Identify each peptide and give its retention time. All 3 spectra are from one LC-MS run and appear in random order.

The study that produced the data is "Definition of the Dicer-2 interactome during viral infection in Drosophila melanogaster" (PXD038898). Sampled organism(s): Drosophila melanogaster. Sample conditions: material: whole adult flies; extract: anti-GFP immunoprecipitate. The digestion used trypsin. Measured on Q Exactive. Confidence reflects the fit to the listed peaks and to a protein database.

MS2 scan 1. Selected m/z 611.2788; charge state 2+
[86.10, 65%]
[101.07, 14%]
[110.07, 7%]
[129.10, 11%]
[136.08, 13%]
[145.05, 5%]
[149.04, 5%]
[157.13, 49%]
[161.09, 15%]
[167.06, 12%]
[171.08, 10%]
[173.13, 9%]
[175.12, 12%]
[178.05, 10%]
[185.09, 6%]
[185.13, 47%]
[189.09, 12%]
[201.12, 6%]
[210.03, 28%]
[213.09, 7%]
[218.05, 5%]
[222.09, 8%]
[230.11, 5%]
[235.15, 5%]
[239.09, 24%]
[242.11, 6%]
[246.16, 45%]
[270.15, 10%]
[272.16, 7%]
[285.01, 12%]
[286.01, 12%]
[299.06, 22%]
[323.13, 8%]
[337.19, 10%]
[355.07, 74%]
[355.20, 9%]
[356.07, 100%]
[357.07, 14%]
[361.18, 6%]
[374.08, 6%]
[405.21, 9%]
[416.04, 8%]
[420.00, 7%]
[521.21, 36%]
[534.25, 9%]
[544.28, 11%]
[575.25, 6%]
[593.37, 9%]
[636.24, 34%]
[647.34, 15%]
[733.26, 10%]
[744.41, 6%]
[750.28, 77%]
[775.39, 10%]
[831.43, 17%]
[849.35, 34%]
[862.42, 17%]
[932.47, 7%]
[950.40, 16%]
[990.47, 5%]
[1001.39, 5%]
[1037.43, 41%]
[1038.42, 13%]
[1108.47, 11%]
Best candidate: LASTVNN(deam)C(cam)DAR - confident
Assigned peaks:
86.10	immonium L/I
157.13	a2
161.09	int. ST-CO
171.08	int. ST-H2O
173.13	int. TV-CO
175.12	y1
185.13	b2
189.09	int. ST
201.12	int. TV
246.16	y2
272.16	b3
355.20	b4-H2O
361.18	y3
521.21	y4
636.24	y5
733.26	y6-NH3
750.28	y6
849.35	y7
950.40	y8
1037.43	y9
1108.47	y10
RT (min): 36.1

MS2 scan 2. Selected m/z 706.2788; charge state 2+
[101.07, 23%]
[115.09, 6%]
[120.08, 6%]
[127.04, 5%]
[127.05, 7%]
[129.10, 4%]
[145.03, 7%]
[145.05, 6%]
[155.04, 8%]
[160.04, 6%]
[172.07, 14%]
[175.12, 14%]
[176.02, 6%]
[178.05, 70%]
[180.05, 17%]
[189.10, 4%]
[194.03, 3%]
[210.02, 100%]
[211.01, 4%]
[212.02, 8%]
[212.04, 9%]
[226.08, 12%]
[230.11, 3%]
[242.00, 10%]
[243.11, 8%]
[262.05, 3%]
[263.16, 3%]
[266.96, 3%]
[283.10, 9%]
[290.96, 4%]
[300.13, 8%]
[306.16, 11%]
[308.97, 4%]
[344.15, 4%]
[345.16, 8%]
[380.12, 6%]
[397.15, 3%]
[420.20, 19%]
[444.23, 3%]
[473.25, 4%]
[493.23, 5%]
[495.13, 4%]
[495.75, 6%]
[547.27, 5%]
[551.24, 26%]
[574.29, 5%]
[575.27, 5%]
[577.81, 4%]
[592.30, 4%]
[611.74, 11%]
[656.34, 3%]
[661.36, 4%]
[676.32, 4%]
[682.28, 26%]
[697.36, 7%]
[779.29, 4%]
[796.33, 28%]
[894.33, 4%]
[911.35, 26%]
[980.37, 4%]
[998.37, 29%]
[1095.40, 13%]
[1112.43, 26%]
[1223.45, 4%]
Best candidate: GNQNSN(deam)NMMNMR - confident
Assigned peaks:
101.07	immonium Q
155.04	b2-NH3
172.07	b2
175.12	y1
243.11	int. NQ
283.10	b3-NH3
300.13	b3
306.16	y2
397.15	b4-NH3
420.20	y3
551.24	y4
611.74	y10-H2O++
682.28	y5
796.33	y6
894.33	y7-NH3
911.35	y7
980.37	y8-H2O
998.37	y8
1095.40	y9-NH3
1112.43	y9
1223.45	y10-NH3
RT (min): 54.6

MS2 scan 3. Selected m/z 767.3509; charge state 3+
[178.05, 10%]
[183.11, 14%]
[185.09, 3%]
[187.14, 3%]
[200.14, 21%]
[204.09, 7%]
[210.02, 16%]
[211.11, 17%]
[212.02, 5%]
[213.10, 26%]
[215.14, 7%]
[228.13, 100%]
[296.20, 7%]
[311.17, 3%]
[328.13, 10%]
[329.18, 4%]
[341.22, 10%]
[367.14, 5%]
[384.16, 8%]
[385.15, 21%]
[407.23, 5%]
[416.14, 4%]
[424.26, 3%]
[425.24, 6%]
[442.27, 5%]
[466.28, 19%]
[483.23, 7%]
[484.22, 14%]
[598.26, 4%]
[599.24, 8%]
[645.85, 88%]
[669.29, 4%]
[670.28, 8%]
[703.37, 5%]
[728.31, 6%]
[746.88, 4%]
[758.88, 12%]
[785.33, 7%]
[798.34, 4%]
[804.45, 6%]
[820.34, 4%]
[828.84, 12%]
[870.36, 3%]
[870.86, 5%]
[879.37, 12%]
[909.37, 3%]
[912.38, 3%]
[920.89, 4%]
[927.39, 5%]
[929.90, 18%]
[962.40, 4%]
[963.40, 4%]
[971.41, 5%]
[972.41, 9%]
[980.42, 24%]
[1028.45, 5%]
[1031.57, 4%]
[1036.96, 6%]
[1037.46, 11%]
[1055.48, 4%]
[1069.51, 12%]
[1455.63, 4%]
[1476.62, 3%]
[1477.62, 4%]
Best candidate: LNITTTSNGNNDKEQADVGN(deam)GH - confident
Assigned peaks:
187.14	int. IT-CO
200.14	a2
211.11	b2-NH3
213.10	y2
215.14	int. IT
228.13	b2
311.17	int. NIT-H2O
328.13	y3
329.18	int. NIT
341.22	b3
367.14	y4-H2O
385.15	y4
424.26	b4-H2O
425.24	b4-NH3
442.27	b4
484.22	y5
599.24	y6
670.28	y7
728.31	y14++
785.33	y15++
798.34	y8
820.34	y16-NH3++
828.84	y16++
870.36	y17-H2O++
870.86	y17-NH3++
879.37	y17++
909.37	y9-H2O
920.89	y18-H2O++
927.39	y9
929.90	y18++
971.41	y19-H2O++
980.42	y19++
1028.45	y20-NH3++
1036.96	y20++
1037.46	y10-H2O
1055.48	y10
RT (min): 58.5